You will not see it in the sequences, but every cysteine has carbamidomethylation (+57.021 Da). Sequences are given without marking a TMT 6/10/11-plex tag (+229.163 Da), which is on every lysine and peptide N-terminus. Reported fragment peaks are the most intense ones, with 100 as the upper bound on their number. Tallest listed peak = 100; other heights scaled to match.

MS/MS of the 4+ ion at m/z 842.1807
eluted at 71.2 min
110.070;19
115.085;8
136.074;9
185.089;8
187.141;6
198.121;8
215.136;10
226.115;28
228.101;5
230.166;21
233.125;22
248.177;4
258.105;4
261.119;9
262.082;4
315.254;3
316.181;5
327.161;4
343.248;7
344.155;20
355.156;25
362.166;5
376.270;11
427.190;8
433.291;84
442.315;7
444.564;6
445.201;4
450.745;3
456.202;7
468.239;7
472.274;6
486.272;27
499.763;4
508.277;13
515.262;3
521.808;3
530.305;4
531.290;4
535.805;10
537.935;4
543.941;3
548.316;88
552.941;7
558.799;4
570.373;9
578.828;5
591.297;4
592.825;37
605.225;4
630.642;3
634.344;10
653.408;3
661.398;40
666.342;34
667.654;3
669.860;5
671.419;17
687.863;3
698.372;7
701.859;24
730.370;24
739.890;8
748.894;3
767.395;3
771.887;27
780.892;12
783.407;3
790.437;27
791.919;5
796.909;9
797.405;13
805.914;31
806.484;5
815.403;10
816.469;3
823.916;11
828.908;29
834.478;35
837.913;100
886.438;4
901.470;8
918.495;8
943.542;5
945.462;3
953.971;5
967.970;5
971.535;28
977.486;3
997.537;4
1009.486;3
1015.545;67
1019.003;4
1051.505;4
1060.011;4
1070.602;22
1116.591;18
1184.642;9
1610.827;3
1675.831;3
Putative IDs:
  IVQTYHVNM(+15.99)AGTNPYTTITPQEIN(+0.98)GK 0.99
Modifications: oxidation on M9 and deamidation on N24 | Elemental formula: C143[13C]8H239N35[15N]2O47S | Calculated mass: 3364.7379 Da | Error: -13.1 ppm | From protein: Alpha-actinin-1 (Actn1, Q7TPR4) | Measured neutral mass: 3364.694 Da
Fragment matches:
| m/z | ion |
|---|---|
| 376.270 | y1 |
| 433.291 | y2 |
| 548.316 | y3 |
| 661.398 | y4 |
| 790.437 | y5 |
| 918.495 | y6 |
| 1015.545 | y7 |
| 508.277 | y7^2 |
| 1116.591 | y8 |
| 558.799 | y8^2 |
| 343.248 | b1 |
| 442.315 | b2 |
| 570.373 | b3 |
| 671.419 | b4 |
| 834.478 | b5 |
| 971.535 | b6 |
| 486.272 | b6^2 |
| 1070.602 | b7 |
| 535.805 | b7^2 |
| 1184.642 | b8 |
| 592.825 | b8^2 |
| 666.342 | b9^2 |
| 701.859 | b10^2 |
| 730.370 | b11^2 |
| 780.892 | b12^2 |
| 837.913 | b13^2 |
| 886.438 | b14^2 |
| 967.970 | b15^2 |
| 530.305 | y3-H2O |
| 531.290 | y3-NH3 |
| 901.470 | y6-NH3 |
| 450.745 | y6-H2O^2 |
| 997.537 | y7-H2O |
| 499.763 | y7-NH3^2 |
| 653.408 | b4-H2O |
| 816.469 | b5-H2O |
| 771.887 | b12-H2O^2 |
| 1610.827 | b13-CH4SO |
| 828.908 | b13-H2O^2 |
| 1009.486 | b16-H2O^2 |
| 1060.011 | b17-H2O^2 |
| 315.254 | a1 |
| 806.484 | a5 |
| 943.542 | a6 |
| 187.141 | internal TI-CO |
| 198.121 | internal PQ-CO |
| 215.136 | internal TI |
| 226.115 | internal PQ |
| 233.125 | internal PY-CO |
| 258.105 | internal QE |
| 261.119 | internal PY |
| 262.082 | internal NM(+15.99) |
| 316.181 | internal TTI |
| 327.161 | internal TPQ |
| 344.155 | internal PYT-H2O |
| 355.156 | internal PQE |
| 362.166 | internal PYT |
| 456.202 | internal TPQE |
| 468.239 | internal PQEI |
| 110.070 | imm. H |
| 136.074 | imm. Y |
| 230.166 | tag ion |

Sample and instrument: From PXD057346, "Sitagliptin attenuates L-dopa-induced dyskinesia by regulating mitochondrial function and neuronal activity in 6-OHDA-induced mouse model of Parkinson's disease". Taxon: Mus musculus. Conditions of this sample: run type: fraction series; material: striatum; mixed conditions: vehicle + L-dopa and sitagliptin + L-dopa; fraction: fraction 03. The protein sample was treated with trypsin for digestion. The fragmentation method was HCD, and the measurements were made on Orbitrap Exploris 240.